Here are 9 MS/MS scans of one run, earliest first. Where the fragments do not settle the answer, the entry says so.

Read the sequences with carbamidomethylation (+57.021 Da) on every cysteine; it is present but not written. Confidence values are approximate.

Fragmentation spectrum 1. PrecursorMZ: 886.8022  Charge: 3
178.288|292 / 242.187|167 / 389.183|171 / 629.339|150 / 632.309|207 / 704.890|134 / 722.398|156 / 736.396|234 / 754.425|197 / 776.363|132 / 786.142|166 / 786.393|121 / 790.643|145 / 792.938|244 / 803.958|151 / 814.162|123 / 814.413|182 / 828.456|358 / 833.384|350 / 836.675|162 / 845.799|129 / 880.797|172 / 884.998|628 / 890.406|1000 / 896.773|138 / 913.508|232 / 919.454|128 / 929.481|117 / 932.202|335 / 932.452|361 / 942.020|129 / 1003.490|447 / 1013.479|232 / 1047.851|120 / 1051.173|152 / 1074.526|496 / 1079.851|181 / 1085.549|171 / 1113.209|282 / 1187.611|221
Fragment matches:
- 890.41: y10
- 885.00: b17^2+
- 1074.53: y12
- 1003.49: y11
- 828.46: b16^2+
- 833.38: y9
- 792.94: b15^2+
- 736.40: b14^2+
- 913.51: b18^2+
- 1187.61: y13
- 632.31: y6
- 880.80: parent-H2O^3+
- 776.36: y8
- 942.02: b19^2+
- 919.45: b9
Matches:
#1 KGAELAN[+0.9840]SFKPDVIIALGGGSPMDAAK (0.75)

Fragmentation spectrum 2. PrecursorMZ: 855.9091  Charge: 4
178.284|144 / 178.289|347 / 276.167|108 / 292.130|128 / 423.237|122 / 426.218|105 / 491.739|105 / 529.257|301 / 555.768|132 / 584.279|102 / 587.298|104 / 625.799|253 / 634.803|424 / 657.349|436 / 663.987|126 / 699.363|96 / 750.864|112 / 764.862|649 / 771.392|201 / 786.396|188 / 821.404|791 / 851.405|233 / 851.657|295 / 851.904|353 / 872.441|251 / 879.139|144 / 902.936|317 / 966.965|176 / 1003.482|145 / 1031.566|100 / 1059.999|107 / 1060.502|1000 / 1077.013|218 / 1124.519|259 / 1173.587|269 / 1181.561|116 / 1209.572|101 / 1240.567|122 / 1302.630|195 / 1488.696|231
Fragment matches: no assignments
Matches: not identified

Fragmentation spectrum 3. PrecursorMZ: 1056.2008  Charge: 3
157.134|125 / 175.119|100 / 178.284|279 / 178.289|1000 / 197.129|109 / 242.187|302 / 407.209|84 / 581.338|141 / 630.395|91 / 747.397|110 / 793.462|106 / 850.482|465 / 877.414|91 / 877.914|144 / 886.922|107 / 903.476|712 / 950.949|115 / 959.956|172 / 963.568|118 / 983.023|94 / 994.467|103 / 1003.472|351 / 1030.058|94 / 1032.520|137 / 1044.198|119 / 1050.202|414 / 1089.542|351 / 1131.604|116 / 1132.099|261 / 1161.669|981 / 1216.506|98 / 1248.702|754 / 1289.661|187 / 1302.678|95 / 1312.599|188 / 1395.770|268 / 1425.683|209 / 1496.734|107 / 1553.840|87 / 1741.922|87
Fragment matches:
- 1161.67: y11
- 1248.70: y12
- 850.48: y8
- 1050.20: parent-H2O^3+
- 1003.47: b19^2+
- 1395.77: y13
- 1425.68: b13
- 1312.60: b12
- 959.96: b18^2+
- 877.91: b17-NH3^2+
- 581.34: y11^2+
- 963.57: y9
- 950.95: b18-H2O^2+
- 1496.73: b29^2+
- 793.46: y7
- 994.47: b19-H2O^2+
- 175.12: y1
- 1302.68: y25^2+
- 630.40: y6
- 877.41: b17-H2O^2+
- 1741.92: y17
- 1553.84: y15
Matches:
#1 FTDAQGNQHE[+14.0157]GIITSGTFSPTLGYSIALAR (0.30)

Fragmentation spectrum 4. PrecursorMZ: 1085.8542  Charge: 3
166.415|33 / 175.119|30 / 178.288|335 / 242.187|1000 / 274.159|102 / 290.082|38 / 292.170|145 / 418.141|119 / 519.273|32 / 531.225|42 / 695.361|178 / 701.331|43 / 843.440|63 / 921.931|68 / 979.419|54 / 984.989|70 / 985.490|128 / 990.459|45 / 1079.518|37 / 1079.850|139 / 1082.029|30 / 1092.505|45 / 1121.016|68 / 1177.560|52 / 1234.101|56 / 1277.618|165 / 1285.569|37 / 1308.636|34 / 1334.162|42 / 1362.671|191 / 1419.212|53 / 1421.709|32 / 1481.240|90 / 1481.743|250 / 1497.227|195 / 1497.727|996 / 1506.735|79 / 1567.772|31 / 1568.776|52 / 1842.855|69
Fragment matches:
- 1362.67: y24^2+
- 1277.62: y22^2+
- 1079.85: parent-NH3^3+
- 418.14: b3
- 1842.86: y16
- 921.93: y16^2+
- 1121.02: y19^2+
- 1234.10: y21^2+
- 979.42: y8
- 1419.21: y25^2+
- 1177.56: y20^2+
- 990.46: y17^2+
- 1092.51: y9
- 701.33: b6
- 1334.16: y23^2+
- 531.23: b4
- 290.08: b2
- 1079.52: parent-H2O^3+
- 519.27: y4
- 1082.03: b19^2+
- 175.12: y1
Matches:
#1 CEQLGLSLLNFHPGSHLMQISEEDCLAR at M+1 (0.99)

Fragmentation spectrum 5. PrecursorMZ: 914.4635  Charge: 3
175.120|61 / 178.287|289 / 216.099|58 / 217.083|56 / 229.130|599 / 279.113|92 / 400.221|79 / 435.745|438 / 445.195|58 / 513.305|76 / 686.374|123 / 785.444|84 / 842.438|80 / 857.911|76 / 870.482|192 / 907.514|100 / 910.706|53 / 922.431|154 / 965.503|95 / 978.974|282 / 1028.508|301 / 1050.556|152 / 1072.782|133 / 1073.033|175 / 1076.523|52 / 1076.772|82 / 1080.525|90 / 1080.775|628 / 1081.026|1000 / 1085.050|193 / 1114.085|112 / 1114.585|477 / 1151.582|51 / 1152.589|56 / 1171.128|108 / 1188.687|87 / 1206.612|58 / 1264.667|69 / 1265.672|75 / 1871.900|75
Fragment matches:
- 435.75: y7^2+
- 1028.51: y18^2+
- 978.97: y17^2+
- 1085.05: y19^2+
- 870.48: y7
- 922.43: y16^2+
- 686.37: b6
- 785.44: b7
- 842.44: y22^3+
- 857.91: y15^2+
- 1871.90: b17
- 175.12: y1
- 445.20: b4
- 1206.61: y21^2+
- 217.08: b2
Matches:
#1 TDLDKLVIEMETN[-17.0265]GTIDPEEAIRR (0.35)

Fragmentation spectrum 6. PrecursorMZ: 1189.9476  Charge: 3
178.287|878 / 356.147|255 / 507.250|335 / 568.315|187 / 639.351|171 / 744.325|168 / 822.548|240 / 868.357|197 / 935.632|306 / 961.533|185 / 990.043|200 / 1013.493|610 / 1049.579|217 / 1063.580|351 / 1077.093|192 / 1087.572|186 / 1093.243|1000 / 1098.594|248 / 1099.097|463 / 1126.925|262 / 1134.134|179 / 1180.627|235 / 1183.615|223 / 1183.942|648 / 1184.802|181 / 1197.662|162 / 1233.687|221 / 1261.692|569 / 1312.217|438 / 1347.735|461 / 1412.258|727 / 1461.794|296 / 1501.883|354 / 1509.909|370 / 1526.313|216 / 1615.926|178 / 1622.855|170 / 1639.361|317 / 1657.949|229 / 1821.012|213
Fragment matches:
- 1093.24: y29^3+
- 1412.26: y25^2+
- 1183.94: parent-NH3^3+
- 1261.69: y22^2+
- 1347.74: y24^2+
- 1312.22: y23^2+
- 1639.36: y29^2+
- 1461.79: y26^2+
- 1126.93: y30^3+
- 356.15: int PEE
- 1183.62: parent-H2O^3+
- 1526.31: y27^2+
- 1077.09: y18^2+
- 744.33: b7
- 1197.66: y20^2+
Matches:
#1 GMTPEEVEATGAQIILGNTFHLWLRPGQEIMK at M+1 (0.90)

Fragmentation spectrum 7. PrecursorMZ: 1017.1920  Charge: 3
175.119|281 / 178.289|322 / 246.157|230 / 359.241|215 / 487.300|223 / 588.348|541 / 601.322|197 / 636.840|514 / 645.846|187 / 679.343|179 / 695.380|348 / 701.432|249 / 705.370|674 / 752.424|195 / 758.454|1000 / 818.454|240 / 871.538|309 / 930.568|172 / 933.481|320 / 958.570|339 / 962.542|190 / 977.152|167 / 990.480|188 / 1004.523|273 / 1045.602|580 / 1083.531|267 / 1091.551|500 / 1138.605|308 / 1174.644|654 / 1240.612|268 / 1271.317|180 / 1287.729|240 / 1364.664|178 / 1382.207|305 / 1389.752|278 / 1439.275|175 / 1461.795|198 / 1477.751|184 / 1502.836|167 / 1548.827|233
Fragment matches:
- 1138.61: y22^2+
Matches:
#1 TELSTNAGYPITETLSGSGDLGQVLVDAIK (0.20)
#2 LDYQSESLVNEIYRGEDSIVRHWLK (0.05)

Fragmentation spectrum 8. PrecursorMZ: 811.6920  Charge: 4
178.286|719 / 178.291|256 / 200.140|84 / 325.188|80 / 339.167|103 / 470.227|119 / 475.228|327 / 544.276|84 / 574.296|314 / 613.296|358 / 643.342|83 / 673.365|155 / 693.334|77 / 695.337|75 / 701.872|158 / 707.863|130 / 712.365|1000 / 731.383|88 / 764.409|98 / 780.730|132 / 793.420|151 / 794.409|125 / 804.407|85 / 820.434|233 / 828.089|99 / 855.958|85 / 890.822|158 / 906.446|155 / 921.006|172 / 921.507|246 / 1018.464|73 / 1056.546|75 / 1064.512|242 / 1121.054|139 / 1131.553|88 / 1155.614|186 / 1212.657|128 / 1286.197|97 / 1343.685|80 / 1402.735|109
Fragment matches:
- 475.23: y4
- 574.30: y5
- 921.51: b16^2+ iso1
- 820.43: y7
- 1155.61: b21^2+
- 921.01: b16^2+
- 701.87: y13^2+
- 673.37: y6
- 707.86: b12^2+
- 470.23: int PVGTD
- 1402.74: y13
- 764.41: b13^2+
- 855.96: b15-NH3^2+
- 1056.55: b9
Matches:
#1 NKPEAQFQLMNLLSLLPVGTDIFVVGENR at M+1 (0.90)

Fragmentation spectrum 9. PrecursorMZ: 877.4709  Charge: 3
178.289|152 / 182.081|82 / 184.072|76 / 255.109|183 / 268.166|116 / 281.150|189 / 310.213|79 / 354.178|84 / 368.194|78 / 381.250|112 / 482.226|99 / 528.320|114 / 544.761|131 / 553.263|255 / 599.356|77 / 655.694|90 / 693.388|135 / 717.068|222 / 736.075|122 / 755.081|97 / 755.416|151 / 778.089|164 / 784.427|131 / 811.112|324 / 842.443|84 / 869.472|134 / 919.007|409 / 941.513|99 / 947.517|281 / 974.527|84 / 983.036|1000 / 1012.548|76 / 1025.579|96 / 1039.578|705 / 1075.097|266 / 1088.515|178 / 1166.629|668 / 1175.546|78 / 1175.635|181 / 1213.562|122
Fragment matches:
- 983.04: b20^2+
- 1039.58: b21^2+
- 1166.63: b25-H2O^2+
- 919.01: b18^2+
- 947.52: b19^2+
- 1075.10: b22^2+
- 553.26: y6
- 281.15: y2
- 1175.64: b25^2+
- 869.47: b17^2+
- 268.17: b3
- 528.32: b5
- 381.25: b4
- 941.51: b9
- 482.23: y5
- 974.53: b20-NH3^2+
- 842.44: b8
- 182.08: y1
- 310.21: int PVI
- 599.36: b6
- 1012.55: b10
Matches:
#1 APVIFANEVATGLFGHLVGAIAGGSVY (0.99)
Peptide ends: one end was not made by the enzyme

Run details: This sample is of Escherichia coli origin. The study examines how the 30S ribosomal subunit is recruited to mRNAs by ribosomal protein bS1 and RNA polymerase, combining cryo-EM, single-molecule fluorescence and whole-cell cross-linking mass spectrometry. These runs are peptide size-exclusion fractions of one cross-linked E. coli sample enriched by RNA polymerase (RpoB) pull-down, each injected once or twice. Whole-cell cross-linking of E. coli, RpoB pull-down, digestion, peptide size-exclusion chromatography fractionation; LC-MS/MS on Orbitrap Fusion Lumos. Sample details: fraction: peptide SEC fraction 6. Digest: trypsin. Acquisition details: instrument Orbitrap Fusion Lumos, fragmentation HCD.